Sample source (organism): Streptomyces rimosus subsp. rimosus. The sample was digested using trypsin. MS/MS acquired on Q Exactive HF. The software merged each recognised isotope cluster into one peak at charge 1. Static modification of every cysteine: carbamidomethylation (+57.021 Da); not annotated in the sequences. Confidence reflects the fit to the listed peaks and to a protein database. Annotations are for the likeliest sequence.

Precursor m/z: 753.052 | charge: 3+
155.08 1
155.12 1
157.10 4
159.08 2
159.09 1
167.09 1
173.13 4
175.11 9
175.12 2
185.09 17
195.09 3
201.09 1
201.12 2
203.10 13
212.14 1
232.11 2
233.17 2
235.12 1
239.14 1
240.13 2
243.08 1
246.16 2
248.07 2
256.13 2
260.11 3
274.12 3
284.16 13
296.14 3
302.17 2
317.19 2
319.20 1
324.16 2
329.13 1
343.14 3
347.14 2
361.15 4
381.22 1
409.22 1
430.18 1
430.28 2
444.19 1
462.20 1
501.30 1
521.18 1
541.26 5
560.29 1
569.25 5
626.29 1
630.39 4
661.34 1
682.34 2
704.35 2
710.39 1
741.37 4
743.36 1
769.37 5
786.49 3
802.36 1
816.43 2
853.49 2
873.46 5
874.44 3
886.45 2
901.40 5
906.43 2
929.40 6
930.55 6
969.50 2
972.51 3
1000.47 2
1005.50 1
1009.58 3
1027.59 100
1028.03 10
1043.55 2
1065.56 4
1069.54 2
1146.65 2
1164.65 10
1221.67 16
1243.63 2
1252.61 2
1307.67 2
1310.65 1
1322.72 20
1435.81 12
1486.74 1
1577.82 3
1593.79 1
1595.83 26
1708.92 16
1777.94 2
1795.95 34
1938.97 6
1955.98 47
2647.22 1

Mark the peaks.
internal PG at 155.08 | internal GV at 157.10 | internal TG at 159.08 | internal GH-28 at 167.09 | internal TV-28 at 173.13 | a2 at 175.11 | y1 at 175.12 | b2-18 at 185.09 | internal GH at 195.09 | internal TV at 201.12 | b2 at 203.10 | internal VC-28 at 232.11 | internal HP at 235.12 | y2 at 246.16 | internal CS at 248.07 | internal VC at 260.11 | internal LC at 274.12 | b3-18 at 284.16 | internal TGH at 296.14 | b3 at 302.17 | y3 at 317.19 | internal VCS-18 at 329.13 | internal TVC-18 at 343.14 | internal VCS at 347.14 | internal TVC at 361.15 | internal LTGH at 409.22 | y4 at 430.28 | b4-18 at 444.19 | b4 at 462.20 | internal CSLC at 521.18 | y6 at 630.39 | y8 at 786.49 | y19-18^2 at 969.50 | y11-18 at 1009.58 | y11 at 1027.59 | y20^2 at 1028.03 | y12-18 at 1146.65 | y12 at 1164.65 | y13 at 1221.67 | y14 at 1322.72 | y15 at 1435.81 | y16-18 at 1577.82 | y16 at 1595.83 | y17 at 1708.92 | y18-18 at 1777.94 | y18 at 1795.95 | y19-17 at 1938.97 | y19 at 1955.98

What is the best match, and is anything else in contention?
TTVCSLCLTGHPGSGVSLLAAR, probability 0.99

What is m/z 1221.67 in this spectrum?
At m/z 1221.67 the ion is y13, which denotes the last 13 residues (GHPGSGVSLLAAR), charge 1+.

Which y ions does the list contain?
y1, y2, y3, y4, y6, y8, y11, y12, y13, y14, y15, y16, y17, y18, y19 and y20.

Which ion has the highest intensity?
m/z 1027.59 is due to y11, that is, the last 11 residues (PGSGVSLLAAR), charge 1+.